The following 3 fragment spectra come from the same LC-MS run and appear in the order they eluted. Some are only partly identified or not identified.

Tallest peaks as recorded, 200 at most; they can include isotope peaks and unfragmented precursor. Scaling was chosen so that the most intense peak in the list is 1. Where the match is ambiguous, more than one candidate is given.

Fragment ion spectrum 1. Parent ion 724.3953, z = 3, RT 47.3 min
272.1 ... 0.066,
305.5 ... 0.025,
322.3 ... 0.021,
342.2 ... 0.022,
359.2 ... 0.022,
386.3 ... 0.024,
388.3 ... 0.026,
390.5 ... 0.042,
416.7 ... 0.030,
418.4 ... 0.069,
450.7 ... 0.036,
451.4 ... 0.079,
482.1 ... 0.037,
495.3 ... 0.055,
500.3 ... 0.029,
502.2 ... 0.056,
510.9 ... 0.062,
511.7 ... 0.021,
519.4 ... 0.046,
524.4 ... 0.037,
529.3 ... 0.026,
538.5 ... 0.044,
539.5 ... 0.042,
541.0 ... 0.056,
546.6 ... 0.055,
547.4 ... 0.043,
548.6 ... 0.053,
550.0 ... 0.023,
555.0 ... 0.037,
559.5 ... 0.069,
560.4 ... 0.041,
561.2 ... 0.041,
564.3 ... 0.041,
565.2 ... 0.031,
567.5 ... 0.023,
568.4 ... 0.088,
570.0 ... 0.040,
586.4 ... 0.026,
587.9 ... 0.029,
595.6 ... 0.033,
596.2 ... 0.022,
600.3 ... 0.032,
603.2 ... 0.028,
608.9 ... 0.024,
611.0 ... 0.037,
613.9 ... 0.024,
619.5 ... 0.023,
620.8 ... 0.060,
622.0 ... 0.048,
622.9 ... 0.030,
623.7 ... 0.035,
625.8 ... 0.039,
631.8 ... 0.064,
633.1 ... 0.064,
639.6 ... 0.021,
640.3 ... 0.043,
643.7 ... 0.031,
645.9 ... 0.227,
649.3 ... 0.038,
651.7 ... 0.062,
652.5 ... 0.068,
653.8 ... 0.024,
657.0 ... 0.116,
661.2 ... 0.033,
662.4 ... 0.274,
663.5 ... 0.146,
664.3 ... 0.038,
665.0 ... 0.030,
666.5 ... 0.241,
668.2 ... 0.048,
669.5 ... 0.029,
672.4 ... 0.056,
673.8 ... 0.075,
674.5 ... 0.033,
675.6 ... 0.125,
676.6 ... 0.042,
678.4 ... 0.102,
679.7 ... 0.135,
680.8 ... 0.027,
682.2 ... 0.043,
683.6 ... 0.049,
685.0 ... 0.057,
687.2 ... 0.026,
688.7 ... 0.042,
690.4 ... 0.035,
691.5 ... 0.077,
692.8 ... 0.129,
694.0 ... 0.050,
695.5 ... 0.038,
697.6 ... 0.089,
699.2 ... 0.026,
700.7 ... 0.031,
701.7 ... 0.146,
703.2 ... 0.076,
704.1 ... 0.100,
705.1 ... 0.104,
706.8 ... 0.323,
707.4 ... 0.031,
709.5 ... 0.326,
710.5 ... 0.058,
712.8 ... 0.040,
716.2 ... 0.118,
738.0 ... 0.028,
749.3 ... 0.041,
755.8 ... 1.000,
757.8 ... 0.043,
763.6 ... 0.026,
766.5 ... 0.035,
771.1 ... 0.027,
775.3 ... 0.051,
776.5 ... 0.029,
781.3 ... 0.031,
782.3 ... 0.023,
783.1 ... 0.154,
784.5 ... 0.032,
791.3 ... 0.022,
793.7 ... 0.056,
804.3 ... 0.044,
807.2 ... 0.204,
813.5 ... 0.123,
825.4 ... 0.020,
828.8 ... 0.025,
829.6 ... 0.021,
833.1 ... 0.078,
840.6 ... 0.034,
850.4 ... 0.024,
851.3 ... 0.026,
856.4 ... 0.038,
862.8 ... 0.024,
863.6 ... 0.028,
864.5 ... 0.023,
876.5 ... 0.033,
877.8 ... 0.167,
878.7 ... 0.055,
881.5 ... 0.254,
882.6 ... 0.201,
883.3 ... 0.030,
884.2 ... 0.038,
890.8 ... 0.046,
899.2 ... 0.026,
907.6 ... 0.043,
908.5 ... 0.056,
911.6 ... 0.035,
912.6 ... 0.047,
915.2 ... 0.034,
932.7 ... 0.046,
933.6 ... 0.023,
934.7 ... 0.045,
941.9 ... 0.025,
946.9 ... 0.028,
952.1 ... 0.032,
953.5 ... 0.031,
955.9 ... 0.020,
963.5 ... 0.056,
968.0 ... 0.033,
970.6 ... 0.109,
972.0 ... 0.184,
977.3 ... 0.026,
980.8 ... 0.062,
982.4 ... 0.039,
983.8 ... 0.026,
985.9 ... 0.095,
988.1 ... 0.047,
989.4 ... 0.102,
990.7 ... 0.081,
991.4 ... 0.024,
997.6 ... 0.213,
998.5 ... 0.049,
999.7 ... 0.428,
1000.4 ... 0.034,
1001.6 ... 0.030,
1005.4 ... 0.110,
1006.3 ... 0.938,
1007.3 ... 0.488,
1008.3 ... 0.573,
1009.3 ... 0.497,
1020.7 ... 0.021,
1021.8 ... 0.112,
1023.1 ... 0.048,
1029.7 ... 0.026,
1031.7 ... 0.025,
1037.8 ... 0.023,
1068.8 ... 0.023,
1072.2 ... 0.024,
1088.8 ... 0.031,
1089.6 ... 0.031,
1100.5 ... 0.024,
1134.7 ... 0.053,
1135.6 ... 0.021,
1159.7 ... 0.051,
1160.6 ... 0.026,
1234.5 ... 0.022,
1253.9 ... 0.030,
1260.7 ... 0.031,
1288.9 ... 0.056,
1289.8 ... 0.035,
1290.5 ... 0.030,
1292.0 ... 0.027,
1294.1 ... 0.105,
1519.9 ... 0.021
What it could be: {"(tmtpro)-IEDSTGLNRPGPAPLSSR": 0.60}
Matched peaks: 418.4: b1 | 645.9: b9^2 | 662.4: b3 | 663.5: b3 M+1 | 709.5: y7-H2O | 710.5: y7-H2O M+1 | 749.3: b4 | 755.8: y15^2 | 784.5: y8 | 807.2: b13^2 | 850.4: b5 | 877.8: y17^2 | 881.5: y9 | 907.6: b6

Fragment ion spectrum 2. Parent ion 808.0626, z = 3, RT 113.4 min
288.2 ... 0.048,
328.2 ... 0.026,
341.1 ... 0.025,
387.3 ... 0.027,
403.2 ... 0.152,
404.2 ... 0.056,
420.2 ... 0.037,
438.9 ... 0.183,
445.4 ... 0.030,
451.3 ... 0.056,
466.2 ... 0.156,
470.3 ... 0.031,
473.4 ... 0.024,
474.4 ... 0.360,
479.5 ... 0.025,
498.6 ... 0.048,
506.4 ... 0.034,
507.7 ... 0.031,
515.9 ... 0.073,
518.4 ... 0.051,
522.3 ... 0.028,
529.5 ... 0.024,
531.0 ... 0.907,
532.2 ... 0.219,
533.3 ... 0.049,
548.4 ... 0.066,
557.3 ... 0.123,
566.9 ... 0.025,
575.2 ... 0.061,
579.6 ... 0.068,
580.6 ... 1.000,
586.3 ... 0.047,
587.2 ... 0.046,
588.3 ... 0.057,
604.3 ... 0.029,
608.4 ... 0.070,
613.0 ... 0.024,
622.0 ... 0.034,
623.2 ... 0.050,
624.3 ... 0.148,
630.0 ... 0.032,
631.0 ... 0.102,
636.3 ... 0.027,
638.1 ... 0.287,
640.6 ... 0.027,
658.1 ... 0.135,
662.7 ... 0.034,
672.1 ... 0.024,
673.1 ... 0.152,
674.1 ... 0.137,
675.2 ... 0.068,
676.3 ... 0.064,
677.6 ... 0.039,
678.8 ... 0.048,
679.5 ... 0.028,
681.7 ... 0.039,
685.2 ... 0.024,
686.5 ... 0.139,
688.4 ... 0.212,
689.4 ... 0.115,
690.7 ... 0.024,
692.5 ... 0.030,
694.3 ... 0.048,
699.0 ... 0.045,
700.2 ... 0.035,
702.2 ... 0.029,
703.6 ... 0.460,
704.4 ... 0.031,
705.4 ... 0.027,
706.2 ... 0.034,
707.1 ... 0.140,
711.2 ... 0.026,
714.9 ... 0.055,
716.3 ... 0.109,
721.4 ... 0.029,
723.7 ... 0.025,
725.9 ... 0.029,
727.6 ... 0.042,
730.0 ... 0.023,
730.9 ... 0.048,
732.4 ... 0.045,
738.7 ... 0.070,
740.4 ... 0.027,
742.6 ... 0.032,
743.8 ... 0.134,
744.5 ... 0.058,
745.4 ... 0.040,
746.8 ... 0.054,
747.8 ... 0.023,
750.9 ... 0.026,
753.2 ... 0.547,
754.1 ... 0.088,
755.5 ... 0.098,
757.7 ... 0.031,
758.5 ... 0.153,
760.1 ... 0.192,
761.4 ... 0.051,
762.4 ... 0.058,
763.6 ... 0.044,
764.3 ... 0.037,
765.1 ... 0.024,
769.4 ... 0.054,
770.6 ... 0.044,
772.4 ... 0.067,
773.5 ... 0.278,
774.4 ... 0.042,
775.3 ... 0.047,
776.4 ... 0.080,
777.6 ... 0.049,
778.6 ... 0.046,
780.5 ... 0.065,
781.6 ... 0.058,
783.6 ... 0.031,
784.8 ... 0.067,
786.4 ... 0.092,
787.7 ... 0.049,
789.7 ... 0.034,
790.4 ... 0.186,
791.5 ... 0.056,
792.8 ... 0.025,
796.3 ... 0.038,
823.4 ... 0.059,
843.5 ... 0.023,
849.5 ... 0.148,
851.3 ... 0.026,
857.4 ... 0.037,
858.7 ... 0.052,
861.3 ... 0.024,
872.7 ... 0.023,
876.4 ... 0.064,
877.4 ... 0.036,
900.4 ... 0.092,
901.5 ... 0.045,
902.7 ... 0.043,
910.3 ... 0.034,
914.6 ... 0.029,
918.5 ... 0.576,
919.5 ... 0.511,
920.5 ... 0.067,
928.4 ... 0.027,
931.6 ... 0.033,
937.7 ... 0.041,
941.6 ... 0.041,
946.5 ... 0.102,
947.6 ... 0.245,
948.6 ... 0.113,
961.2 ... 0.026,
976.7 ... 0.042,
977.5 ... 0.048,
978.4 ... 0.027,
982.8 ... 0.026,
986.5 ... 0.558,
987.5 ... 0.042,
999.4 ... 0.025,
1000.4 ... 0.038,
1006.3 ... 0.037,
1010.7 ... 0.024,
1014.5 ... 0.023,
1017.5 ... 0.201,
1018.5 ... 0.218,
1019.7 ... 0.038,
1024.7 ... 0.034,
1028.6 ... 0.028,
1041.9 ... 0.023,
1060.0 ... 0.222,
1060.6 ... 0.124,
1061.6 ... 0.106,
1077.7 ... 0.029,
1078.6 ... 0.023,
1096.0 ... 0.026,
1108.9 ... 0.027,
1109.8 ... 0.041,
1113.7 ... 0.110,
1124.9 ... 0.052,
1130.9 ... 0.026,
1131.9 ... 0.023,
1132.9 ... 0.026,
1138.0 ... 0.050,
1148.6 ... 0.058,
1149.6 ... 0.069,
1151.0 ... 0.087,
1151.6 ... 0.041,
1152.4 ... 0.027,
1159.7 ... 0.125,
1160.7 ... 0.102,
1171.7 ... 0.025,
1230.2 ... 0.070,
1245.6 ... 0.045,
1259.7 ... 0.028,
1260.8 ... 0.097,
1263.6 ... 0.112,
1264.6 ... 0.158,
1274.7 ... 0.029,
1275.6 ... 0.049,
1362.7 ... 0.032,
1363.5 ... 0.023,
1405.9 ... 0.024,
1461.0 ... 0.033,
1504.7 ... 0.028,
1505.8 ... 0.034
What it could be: not identified

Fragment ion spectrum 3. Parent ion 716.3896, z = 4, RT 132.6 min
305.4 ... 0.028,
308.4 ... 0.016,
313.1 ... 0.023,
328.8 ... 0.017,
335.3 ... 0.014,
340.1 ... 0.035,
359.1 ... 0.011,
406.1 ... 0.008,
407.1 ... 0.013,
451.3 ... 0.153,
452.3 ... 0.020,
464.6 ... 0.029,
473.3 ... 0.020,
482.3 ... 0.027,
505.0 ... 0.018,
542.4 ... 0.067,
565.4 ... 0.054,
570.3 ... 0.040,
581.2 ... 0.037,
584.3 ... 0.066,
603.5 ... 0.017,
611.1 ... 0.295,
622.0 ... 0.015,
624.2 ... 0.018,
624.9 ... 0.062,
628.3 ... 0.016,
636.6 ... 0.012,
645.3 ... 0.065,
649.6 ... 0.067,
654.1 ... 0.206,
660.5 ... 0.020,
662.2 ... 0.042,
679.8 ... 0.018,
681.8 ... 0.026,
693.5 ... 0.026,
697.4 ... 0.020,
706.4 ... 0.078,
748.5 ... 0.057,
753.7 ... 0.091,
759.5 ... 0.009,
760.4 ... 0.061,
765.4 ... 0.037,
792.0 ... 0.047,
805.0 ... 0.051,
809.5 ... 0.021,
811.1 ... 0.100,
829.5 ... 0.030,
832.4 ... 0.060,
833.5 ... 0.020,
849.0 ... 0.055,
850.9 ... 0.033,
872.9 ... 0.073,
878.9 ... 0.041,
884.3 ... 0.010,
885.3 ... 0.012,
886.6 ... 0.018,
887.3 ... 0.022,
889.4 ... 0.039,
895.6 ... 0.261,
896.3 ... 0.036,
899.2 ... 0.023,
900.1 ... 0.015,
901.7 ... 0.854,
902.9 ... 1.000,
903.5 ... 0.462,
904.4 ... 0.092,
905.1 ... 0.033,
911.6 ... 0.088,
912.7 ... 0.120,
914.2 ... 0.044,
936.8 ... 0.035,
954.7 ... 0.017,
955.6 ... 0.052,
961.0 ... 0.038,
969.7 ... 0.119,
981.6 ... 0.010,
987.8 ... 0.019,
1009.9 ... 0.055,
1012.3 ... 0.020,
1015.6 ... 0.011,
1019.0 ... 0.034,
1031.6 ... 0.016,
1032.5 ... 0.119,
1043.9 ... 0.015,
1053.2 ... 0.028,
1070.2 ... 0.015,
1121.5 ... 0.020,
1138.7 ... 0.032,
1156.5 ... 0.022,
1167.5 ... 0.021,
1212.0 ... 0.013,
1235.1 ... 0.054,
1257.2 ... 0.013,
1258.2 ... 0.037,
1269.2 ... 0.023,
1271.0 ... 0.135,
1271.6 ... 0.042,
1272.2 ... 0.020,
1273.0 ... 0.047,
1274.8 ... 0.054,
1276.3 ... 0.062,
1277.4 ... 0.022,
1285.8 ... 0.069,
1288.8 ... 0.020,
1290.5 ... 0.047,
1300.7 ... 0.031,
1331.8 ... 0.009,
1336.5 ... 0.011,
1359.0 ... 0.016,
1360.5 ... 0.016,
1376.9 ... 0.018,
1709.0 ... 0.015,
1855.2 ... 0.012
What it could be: unassigned

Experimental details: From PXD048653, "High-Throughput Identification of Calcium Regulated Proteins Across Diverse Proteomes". Taxon: Homo sapiens. Proteome integral solubility alteration (PISA) thermal stability assays were used to find proteins whose thermostability changes with calcium, across human cell lysate, yeast lysate and mouse mitochondria. In these runs, HEK293T lysates treated with EGTA, calcium, magnesium or calcium plus magnesium were heated over a 42-62 °C gradient, and the soluble fractions were TMTpro-multiplexed and fractionated. Conditions of this sample: strain: HEK293T; material: cell lysate, soluble fraction after heating; treatment: thermal gradient 42-62 °C (PISA); fraction: 2. Digestion enzyme: trypsin. Acquired on Orbitrap Eclipse with CID. MS2 resolution: low (0.5 m/z tolerance).